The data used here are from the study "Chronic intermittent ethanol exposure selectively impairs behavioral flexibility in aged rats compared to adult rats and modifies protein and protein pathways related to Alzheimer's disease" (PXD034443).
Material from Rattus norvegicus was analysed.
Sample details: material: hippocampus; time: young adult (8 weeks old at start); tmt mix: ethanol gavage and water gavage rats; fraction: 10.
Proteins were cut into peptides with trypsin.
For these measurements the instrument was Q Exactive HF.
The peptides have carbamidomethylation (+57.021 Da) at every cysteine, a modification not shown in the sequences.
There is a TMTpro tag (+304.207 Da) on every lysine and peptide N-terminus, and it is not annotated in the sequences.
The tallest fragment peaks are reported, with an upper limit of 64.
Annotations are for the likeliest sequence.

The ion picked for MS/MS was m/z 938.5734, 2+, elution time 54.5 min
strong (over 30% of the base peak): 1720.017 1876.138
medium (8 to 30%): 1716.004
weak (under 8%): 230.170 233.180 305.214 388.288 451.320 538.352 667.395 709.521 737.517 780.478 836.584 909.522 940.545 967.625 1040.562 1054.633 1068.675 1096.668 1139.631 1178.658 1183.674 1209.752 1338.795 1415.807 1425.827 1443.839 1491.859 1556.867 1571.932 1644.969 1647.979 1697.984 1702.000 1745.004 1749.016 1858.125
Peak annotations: precursor = 1876.14 | b1 = 737.52 | b6 = 1338.80 | b4 = 1096.67 | b2 = 836.58 | y2 = 538.35 | y7 = 1139.63 | y6 = 1040.56 | b5 = 1209.75 | y4 = 780.48 | b3 = 967.63 | tag ion = 305.21 | b7 = 1425.83 | y1 = 451.32 | y3 = 667.40 | y5 = 909.52 | a1 = 709.52 | a4 = 1068.68
Candidate: KVMELESK
Confidence: 0.99
Could also be: none
Chemical formula: C65[13C]21H149N13[15N]6O23S
Theoretical neutral mass: 1875.1321 Da
Explained intensity: 57%
Cleavages seen: 7 of 7
Stretches of unproven order: none